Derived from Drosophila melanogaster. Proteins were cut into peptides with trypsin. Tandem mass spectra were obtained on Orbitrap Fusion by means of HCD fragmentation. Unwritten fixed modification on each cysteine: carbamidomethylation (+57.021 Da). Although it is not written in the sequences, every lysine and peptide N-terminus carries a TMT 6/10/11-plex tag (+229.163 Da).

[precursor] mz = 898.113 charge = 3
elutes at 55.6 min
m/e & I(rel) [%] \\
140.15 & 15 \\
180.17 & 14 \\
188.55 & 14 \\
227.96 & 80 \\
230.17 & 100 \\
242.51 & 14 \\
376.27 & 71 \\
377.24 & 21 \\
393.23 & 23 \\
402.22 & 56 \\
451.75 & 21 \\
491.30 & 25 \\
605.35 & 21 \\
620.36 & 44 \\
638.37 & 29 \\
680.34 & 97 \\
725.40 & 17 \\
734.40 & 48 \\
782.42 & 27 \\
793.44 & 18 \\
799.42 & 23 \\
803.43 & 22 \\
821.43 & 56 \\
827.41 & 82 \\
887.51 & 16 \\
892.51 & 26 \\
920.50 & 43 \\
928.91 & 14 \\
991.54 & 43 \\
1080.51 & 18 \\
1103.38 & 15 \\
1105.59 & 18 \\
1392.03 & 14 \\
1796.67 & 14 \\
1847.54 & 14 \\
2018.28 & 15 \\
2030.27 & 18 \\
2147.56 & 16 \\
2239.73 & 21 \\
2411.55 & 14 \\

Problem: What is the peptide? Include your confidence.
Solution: YLNNSVANSSTQSNNSGSFDK
Probability correct: 99%

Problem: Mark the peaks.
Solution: 230.17 = whole tag; 376.27 = y1; 821.43 = b5; 734.40 = b4; 620.36 = b3; 920.50 = b6; 991.54 = b7; 638.37 = y3; 782.42 = y5; 892.51 = a6; 491.30 = y2; 393.23 = b1; 803.43 = b5-H2O; 1105.59 = b8; 793.44 = a5; 1080.51 = y8-NH3; 725.40 = y4

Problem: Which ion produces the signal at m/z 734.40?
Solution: m/z 734.40 represents b4, namely the first 4 residues (YLNN), charge 1+.

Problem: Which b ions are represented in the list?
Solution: b1, b3, b4, b5, b6, b7 and b8.

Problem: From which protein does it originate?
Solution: Protein claret segregational (ncd, P20480), residues 680 to 700.